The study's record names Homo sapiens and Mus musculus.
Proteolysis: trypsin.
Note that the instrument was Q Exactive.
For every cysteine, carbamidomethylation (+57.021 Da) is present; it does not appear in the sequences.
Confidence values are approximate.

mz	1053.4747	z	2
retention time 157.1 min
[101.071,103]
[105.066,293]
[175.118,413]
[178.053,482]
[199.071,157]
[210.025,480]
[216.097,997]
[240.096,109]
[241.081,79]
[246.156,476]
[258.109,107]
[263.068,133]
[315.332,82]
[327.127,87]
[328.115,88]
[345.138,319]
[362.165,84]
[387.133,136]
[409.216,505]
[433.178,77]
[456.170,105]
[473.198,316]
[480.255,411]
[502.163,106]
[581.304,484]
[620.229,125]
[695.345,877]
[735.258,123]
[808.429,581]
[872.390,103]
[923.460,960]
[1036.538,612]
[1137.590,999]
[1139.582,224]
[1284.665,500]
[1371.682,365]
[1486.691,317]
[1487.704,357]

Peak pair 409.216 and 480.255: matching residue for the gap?
The gap amounts to 71.039; the matching residue is alanine (A) at residue mass 71.037.

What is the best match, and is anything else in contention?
{"SQEQM(+15.99)DSFTLDINTAYAR": 0.99}

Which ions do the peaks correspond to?
101.07 (imm Q), 175.12 (y1), 199.07 (b2-NH3), 216.10 (b2), 240.10 (internal QE-H2O), 246.16 (y2), 258.11 (internal QE), 263.07 (internal M(+15.99)D), 327.13 (b3-H2O), 328.12 (b3-NH3), 345.14 (b3), 409.22 (y3), 456.17 (b4-NH3), 473.20 (b4), 480.26 (y4), 581.30 (y5), 620.23 (b5), 695.35 (y6), 735.26 (b6), 808.43 (y7), 872.39 (y15-H2O++), 923.46 (y8), 1036.54 (y9), 1137.59 (y10), 1284.67 (y11), 1371.68 (y12), 1486.69 (y13), 1487.70 (y13 iso1)

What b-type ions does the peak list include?
b2, b3, b4, b5 and b6.